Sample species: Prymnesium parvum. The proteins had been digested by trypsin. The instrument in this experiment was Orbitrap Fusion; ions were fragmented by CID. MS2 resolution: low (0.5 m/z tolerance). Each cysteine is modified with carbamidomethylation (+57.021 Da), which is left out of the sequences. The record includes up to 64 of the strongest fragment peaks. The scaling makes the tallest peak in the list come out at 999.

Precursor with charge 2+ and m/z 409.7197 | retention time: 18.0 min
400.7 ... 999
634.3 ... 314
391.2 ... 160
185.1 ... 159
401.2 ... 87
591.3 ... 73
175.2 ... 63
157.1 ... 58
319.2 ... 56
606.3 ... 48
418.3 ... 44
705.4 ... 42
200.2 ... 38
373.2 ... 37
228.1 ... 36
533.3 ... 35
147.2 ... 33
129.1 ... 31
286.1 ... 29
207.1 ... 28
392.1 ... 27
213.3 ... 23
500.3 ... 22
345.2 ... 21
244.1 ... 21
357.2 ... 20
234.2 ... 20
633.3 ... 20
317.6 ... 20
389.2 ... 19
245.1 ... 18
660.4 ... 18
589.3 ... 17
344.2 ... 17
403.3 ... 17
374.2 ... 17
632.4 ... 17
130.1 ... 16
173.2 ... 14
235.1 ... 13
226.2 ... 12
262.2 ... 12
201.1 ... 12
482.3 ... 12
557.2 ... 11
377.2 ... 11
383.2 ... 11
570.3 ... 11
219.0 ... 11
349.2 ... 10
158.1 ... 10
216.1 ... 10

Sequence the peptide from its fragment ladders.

A precursor at m/z 409.7197 with charge 2+ means a neutral mass of 817.425 Da.

With water plus a proton (19.018) as the starting point, the y ladder from the C-terminus reads:
y1 175.2: +156.2 = R
y3 319.2: +144.0 = a gap that could be G + S
y4 418.3: +99.1 = V
y5 533.3: +115.0 = D
y6 634.3: +101.0 = T
y7 705.4: +71.1 = A
Beyond the last y ion, up to the whole peptide (MH+): 113.0 = L/I

The b series is read from the N-terminus and starts from a proton (1.007):
b2 185.1: +184.1 = a gap that could be A + L/I, or P + S
b3 286.1: +101.0 = T
b5 500.3: +214.2 = a gap that could be D + V, or L/I + T
MH+ minus water minus the last b ion: 300.1 = a gap that could be H + Y, or N + W

What the steps support is LATDV{144.0}R; they leave the rest open. Leu and Ile weigh the same, so both are written L.

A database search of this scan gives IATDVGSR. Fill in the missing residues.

144.0 = GS (calculated 144.053)
The whole peptide comes to 817.429 Da, against 817.425 measured.

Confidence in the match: 0.99
Fragment annotation: 175.2 y(1); 185.1 b(2); 244.1 y(2)-H2O; 286.1 b(3); 319.2 y(3); 373.2 a(4); 400.7 precursor-H2O 2+; 418.3 y(4); 500.3 b(5); 533.3 y(5); 634.3 y(6); 705.4 y(7)